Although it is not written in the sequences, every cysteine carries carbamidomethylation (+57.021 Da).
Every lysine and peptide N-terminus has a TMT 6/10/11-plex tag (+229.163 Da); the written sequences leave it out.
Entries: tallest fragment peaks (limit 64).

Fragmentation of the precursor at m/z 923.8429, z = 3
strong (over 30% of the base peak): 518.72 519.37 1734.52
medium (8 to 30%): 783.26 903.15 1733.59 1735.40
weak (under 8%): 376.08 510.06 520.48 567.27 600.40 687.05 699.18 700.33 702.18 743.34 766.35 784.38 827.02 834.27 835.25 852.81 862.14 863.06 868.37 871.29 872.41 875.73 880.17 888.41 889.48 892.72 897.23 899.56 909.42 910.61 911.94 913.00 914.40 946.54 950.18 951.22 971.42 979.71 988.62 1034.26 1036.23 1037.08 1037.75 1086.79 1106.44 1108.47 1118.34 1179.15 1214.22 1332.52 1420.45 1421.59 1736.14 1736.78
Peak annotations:
518.72  y9²⁺
783.26  y7
784.38  y7 M+1
871.29  b6
872.41  b6 M+1
950.18  y17²⁺
1214.22  y22²⁺
1733.59  b14
Possible peptides:
1) LAWVGDVFTTTPTDPRPLTSPLR (probable)
PTMs: only the fixed ones | Elemental formula: C124[13C]4H202N31[15N]O36 | Calculated monoisotopic mass: 2768.5064 Da | Precursor mass error: +0.2 ppm | Bond coverage: 4 of 22 | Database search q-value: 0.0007 | Source protein: Protein PRRC2A (Prrc2a, Q7TSC1) | Protein positions: 789-811 | Measured neutral mass: 2768.507 Da | Residues the ladder does not order: A2-D6, V7-D14, P15-R16, P17-R23

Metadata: Taxonomy: Mus musculus. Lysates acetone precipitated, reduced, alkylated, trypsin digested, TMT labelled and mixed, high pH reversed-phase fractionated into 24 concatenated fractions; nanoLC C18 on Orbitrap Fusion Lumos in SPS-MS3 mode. The proteins had been digested by trypsin. Spectra were acquired by CID fragmentation. MS2 resolution: low (0.5 m/z tolerance).